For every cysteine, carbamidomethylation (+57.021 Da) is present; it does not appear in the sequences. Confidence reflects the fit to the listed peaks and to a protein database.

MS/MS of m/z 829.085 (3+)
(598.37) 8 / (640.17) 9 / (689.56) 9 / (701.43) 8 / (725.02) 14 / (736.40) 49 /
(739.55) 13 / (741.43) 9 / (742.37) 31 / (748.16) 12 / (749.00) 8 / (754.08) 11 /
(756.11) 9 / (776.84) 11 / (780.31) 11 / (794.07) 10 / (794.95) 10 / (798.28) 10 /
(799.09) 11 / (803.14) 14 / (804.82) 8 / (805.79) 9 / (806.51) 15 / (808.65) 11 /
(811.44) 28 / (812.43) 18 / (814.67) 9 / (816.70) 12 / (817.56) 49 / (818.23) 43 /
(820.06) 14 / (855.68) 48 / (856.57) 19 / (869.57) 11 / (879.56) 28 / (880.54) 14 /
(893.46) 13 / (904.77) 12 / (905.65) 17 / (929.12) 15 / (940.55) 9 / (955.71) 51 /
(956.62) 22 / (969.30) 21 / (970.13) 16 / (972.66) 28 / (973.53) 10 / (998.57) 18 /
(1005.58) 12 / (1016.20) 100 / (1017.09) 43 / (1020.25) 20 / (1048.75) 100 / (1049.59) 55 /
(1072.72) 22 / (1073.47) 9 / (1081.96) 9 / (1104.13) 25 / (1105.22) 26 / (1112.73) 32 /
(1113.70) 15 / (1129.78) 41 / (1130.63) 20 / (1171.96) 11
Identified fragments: 598.37 -> y6 | 640.17 -> y12^2+ | 689.56 -> y13^2+ | 725.02 -> y14^2+ | 855.68 -> y16^2+ | 955.71 -> y18^2+ | 1048.75 -> y20^2+ | 1112.73 -> y21^2+ | 742.37 -> y21^3+
Proposed sequence: FNQGETVNFAVEGDEHIPAVALK, 99%
Mods: none; Intensity explained: 22%; Bond coverage: 8 of 22; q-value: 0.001; Measured neutral mass: 2484.233 Da; Residues whose order the peaks leave open: F1-N2, G4-E5, T6-V7, N8-F9, E12-I17, P18-K23

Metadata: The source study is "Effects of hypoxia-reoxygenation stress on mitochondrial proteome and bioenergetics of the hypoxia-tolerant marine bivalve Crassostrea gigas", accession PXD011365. The material is from Magallana gigas. The sample: material: gill mitochondria; extract: phosphoprotein-enriched mitochondrial proteins. The protease used was trypsin. Fragment tolerance: 0.5 m/z.